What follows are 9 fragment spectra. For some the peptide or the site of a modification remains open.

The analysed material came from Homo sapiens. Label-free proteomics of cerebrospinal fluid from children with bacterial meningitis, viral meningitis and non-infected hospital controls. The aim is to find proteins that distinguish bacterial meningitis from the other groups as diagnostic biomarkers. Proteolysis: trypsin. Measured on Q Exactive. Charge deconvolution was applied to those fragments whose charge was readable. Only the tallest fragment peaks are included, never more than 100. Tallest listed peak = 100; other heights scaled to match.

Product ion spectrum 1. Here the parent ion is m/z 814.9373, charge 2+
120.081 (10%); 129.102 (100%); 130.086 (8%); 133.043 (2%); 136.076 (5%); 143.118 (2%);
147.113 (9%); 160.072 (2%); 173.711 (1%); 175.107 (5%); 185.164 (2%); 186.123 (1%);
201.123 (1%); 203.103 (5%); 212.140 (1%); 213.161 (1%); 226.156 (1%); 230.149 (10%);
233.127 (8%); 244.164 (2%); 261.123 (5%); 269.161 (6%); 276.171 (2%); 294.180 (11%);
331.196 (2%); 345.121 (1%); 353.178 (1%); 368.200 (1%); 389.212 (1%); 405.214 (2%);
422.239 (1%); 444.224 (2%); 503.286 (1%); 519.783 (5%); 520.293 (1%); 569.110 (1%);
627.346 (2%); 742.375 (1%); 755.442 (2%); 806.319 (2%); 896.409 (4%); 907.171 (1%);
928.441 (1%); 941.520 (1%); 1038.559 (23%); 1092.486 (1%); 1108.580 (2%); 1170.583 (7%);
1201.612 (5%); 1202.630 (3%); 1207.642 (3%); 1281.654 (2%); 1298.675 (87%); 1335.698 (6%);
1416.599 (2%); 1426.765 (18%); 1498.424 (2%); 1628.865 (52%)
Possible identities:
  TTKPYPADIVVQFK with a sodium ion in place of a proton (+21.982 Da) (unlocalised) (prob. 0.90)
Species: Homo sapiens
Assigned peaks: y1-H2O = 129.102, y11 = 1298.675, precursor = 1628.865, y9 = 1038.559, y12 = 1426.765, y2 = 294.180, int. TK = 230.149, imm F = 120.081, y1 = 147.113, int. PY-CO = 233.127, y1-NH3 = 130.086, b12 = 1335.698, a2 = 175.107, b2 = 203.103, int. PY = 261.123, y9 2+ = 519.783, y10 = 1201.612, imm Y = 136.076, b8 = 896.409, b11 = 1207.642, int. IV-CO = 185.164, b3 = 331.196, b10 = 1108.580, y3-NH3 = 405.214, y11-NH3 = 1281.654, y2-H2O = 276.171, int. IV = 213.161, int. KP = 226.156, int. TK-H2O = 212.140, y8 = 941.520, b7-NH3 = 742.375, y3 = 422.239

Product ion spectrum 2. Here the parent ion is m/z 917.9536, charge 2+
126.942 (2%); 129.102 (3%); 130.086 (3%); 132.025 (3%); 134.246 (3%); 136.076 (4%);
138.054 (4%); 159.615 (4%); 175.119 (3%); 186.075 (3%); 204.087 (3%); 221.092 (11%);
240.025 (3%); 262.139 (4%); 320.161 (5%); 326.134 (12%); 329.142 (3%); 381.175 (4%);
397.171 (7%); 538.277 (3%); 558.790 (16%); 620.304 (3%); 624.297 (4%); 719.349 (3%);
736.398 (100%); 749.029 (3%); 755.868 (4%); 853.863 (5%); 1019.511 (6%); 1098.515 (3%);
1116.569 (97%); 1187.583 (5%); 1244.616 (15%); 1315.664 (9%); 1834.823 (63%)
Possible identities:
  YGVAEAGAPPADPSTLYR (prob. 0.99)
Theoretical neutral mass: 1833.8897 Da; Bond coverage: 8 of 17; Species: Homo sapiens; Stretches of unproven order: Y1-G2, A4-E5, G7-A8, P10-D12, P13-Y17
Assigned peaks: y6 = 736.398, y10 = 1116.569, y10 2+ = 558.790, y12 = 1244.616, b2 = 221.092, y13 = 1315.664, y9 = 1019.511, b3 = 320.161, imm Y = 136.076, int. PPAD = 381.175, y1 = 175.119

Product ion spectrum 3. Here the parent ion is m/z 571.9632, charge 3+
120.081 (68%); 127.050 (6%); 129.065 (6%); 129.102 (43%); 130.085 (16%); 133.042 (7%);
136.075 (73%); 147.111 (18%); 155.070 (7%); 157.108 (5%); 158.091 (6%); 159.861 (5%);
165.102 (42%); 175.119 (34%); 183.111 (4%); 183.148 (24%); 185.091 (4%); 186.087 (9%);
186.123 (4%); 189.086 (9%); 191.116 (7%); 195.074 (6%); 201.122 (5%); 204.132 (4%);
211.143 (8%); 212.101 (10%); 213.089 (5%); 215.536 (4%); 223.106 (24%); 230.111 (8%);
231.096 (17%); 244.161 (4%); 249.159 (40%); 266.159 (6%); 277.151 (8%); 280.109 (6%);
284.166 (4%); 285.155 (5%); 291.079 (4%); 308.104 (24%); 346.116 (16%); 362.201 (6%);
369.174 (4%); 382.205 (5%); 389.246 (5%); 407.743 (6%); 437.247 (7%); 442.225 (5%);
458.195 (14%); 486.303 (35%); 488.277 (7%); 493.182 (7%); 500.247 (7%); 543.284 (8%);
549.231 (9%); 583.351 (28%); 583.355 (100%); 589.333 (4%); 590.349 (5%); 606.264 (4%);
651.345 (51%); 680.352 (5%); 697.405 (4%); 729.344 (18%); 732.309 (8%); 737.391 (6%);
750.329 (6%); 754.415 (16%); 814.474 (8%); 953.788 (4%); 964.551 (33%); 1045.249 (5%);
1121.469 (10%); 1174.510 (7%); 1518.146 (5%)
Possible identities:
  FC(cam)GQLGSPLGNPPGK(cam)K (prob. 0.75)
Assigned peaks: y5 = 583.355, imm F = 120.081, y1-H2O = 129.102, y4 = 486.303, y9 = 964.551, b2 = 308.104, y1 = 147.111, int. C(cam)GQ = 346.116, y1-NH3 = 130.085, y7 = 754.415, b7-H2O = 732.309, b4 = 493.182, int. PPGK(cam) = 437.247, imm C(cam) = 133.042, a2 = 280.109, b7 = 750.329, y7-NH3 = 737.391, y3 = 389.246, int. LGN = 285.155, int. PLGN = 382.205, y6 = 697.405, b5 = 606.264

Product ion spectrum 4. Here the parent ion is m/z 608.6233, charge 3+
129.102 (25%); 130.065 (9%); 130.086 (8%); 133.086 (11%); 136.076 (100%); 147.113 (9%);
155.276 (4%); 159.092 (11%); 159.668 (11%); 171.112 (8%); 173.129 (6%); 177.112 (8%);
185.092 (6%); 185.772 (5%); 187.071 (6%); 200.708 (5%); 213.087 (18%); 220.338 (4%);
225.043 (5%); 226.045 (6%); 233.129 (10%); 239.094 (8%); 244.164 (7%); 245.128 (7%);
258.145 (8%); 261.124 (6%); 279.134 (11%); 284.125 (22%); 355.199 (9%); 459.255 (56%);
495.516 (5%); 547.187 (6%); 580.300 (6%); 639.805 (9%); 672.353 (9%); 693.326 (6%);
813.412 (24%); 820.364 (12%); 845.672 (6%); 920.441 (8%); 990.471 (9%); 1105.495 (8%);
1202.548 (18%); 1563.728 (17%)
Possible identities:
  YPDAVATWLNPDPSQK and a sodium ion in place of a proton (+21.982 Da), position not fixed by the fragments (prob. 0.40)
Assigned peaks: imm Y = 136.076, y4 = 459.255, y1-H2O = 129.102, int. PDA = 284.125, int. PD = 213.087, y14 = 1563.728, imm W = 159.092, a2 = 233.129, y11 2+ = 639.805, y1 = 147.113, y2-NH3 = 258.145, y8 = 920.441, int. AV = 171.112, y1-NH3 = 130.086, int. PS = 185.092, int. DA = 187.071, b2 = 261.124

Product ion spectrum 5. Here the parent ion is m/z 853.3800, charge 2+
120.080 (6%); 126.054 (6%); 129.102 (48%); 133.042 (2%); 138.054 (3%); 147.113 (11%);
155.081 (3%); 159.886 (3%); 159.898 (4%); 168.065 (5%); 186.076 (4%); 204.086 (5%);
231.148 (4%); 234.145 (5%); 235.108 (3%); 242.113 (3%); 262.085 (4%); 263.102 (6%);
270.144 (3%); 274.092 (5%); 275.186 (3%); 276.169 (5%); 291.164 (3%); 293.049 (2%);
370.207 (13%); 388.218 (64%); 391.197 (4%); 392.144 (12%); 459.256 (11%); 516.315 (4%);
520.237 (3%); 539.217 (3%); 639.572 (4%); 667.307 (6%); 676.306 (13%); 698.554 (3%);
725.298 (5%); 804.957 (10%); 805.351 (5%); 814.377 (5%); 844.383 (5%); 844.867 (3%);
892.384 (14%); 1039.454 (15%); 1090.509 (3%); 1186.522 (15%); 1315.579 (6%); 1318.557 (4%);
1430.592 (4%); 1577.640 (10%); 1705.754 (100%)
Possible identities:
  FDEFFSEGC(cam)APGSKK (prob. 0.60)
Assigned peaks: precursor = 1705.754, y1-H2O = 129.102, b3 = 392.144, y1 = 147.113, b2 = 263.102, imm F = 120.080, precursor-H2O 2+ = 844.383, y5 = 516.315, precursor-NH3 2+ = 844.867, b4 = 539.217, a2 = 235.108, imm C(cam) = 133.042

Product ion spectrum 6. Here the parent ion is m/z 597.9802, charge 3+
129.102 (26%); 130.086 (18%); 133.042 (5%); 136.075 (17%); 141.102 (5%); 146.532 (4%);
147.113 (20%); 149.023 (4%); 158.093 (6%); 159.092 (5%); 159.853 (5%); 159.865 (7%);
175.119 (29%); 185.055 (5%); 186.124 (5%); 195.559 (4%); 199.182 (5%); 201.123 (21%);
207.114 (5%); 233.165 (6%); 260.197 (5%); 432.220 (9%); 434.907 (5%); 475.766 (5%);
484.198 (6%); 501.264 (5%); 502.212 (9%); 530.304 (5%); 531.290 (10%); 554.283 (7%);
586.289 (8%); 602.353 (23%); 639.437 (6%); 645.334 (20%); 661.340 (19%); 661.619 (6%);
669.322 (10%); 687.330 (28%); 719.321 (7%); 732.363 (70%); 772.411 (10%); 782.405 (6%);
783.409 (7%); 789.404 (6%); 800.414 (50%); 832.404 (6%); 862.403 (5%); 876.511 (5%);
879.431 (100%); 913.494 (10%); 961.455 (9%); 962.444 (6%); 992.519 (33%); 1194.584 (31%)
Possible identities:
  (cam)-KIDGDTIIFSNVQER (prob. 0.25)
  KID(cam)GDTIIFSNVQER (prob. 0.20)
  K(cam)IDGDTIIFSNVQER (prob. 0.15)
  KIDGD(cam)TIIFSNVQER (prob. 0.15)
The fragments leave the site open.
Assigned peaks (best match): y7 = 879.431, y6 = 732.363, b7 = 800.414, y8 = 992.519, y1 = 175.119, b6 = 687.330, y5 = 645.334, y11 2+ = 661.340, b8 = 913.494, y4 = 531.290, b6-H2O = 669.322, y3 = 432.220, b7-H2O = 782.405, y1-NH3 = 158.093, b1 = 186.124, b2-H2O 2+ = 141.102, y7-NH3 = 862.403

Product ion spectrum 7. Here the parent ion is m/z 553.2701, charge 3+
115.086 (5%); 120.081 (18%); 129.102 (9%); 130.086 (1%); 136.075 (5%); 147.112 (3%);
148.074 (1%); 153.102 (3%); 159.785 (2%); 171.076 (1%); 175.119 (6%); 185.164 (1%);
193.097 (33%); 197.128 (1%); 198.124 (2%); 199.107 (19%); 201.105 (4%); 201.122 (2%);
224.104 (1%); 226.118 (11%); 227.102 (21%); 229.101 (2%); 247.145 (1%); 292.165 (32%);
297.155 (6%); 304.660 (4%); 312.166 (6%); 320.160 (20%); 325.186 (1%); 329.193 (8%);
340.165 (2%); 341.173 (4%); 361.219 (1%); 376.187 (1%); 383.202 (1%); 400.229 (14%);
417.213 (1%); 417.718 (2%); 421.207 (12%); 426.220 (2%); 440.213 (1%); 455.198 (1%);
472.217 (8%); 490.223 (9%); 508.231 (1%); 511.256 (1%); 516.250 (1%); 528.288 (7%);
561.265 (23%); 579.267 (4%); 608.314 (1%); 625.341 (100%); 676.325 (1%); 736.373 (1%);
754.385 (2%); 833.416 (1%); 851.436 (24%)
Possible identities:
  (cam)-YVTSAPMPEPQAPGR (prob. 0.75)
Assigned peaks: y6 = 625.341, a1 = 193.097, a2 = 292.165, y8 = 851.436, b5-H2O = 561.265, int. PE = 227.102, b2 = 320.160, int. PE-CO = 199.107, y4 = 400.229, b3 = 421.207, int. PQ = 226.118, y3 = 329.193, y5 = 528.288, y3-NH3 = 312.166, int. PQA = 297.155, y1 = 175.119, imm Y = 136.075, y6-NH3 2+ = 304.660, int. PM-CO = 201.105, int. VT = 201.122, int. PM = 229.101, y8 2+ = 426.220, int. PQ-CO = 198.124, y7 = 754.385, y5-NH3 = 511.256, int. PMPE = 455.198, y8-H2O 2+ = 417.213, y4-NH3 = 383.202, y7-H2O = 736.373, y6-NH3 = 608.314, b6 = 676.325

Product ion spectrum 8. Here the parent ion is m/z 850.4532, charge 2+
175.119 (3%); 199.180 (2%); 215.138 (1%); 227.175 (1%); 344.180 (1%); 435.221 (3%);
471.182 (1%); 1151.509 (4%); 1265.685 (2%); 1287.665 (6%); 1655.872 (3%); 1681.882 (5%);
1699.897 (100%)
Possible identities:
  LIADLGSTSITNLGFR with a sodium ion in place of a proton (+21.982 Da) (unlocalised) (prob. 0.40)
Assigned peaks: precursor = 1699.897, b4 = 435.221, y1 = 175.119, y12 = 1265.685, a2 = 199.180, b2 = 227.175

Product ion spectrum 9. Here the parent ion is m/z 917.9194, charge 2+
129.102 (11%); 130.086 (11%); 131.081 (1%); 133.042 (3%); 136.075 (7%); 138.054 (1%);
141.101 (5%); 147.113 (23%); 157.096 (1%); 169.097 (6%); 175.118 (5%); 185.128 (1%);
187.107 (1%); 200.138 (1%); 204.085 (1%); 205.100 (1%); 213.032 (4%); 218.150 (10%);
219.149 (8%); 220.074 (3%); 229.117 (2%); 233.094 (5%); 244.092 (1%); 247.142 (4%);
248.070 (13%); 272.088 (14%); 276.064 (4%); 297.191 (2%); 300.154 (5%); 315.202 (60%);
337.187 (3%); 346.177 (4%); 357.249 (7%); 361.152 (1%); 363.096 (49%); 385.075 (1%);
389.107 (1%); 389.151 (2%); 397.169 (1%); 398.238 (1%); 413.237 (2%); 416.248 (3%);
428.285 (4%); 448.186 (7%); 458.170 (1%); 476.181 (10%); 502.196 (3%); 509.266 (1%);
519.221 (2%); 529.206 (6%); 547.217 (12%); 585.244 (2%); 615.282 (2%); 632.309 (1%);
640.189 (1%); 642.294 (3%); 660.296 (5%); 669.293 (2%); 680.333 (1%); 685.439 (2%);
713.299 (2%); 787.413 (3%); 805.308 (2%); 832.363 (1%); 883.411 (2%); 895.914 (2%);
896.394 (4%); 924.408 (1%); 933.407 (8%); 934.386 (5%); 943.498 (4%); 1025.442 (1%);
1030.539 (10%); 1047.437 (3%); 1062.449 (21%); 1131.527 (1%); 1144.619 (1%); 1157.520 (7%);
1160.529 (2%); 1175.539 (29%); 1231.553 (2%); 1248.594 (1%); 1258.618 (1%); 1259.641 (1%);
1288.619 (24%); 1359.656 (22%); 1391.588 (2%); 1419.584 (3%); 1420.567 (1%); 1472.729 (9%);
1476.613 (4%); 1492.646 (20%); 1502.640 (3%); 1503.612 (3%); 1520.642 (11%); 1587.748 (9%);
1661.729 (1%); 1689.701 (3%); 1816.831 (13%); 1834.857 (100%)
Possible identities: unassigned